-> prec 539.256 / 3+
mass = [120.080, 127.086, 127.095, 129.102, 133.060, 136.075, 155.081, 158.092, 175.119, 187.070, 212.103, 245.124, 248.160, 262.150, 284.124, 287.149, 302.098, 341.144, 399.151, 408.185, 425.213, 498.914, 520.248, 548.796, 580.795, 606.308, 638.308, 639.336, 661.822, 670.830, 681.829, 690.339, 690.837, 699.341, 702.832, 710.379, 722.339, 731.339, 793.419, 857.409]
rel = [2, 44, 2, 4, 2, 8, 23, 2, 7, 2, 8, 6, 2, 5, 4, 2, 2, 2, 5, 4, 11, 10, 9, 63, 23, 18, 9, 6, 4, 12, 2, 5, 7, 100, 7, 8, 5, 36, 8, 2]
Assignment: GPGEDFRM[+15.9949]ATLYSR
Estimated probability: 0.99
Molecular formula: C69H106N20O23S; Share of listed intensity explained: 90%; Organism: Homo sapiens; Precursor neutral mass: 1614.746 Da; Order not fixed by the main ion series: F6-R7, A9-L11
Fragment matches: 120.080: F immonium | 127.086: a2 | 136.075: Y immonium | 155.081: b2 | 158.092: y1-17 | 175.119: y1 | 187.070: GE internal | 212.103: b3 | 245.124: y2-17 | 262.150: y2 | 284.124: PGE internal | 302.098: GED internal | 341.144: b4 | 399.151: PGED internal | 408.185: y3-17 | 425.213: y3 | 520.248: y13(3+) | 548.796: y9-64(2+) | 580.795: y9(2+) | 606.308: y10-64(2+) | 638.308: y10(2+) | 670.830: y11-64(2+) | 699.341: y12-64(2+) | 702.832: y11(2+) | 710.379: y6 | 722.339: y12-18(2+) | 731.339: y12(2+) | 793.419: y7-64 | 857.409: y7

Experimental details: Taxonomy: Homo sapiens. Sample details: material: urine; method: MStern blot, Q Exactive, 75 min gradient, DDA. The proteins had been digested by trypsin. Fragmentation method: HCD.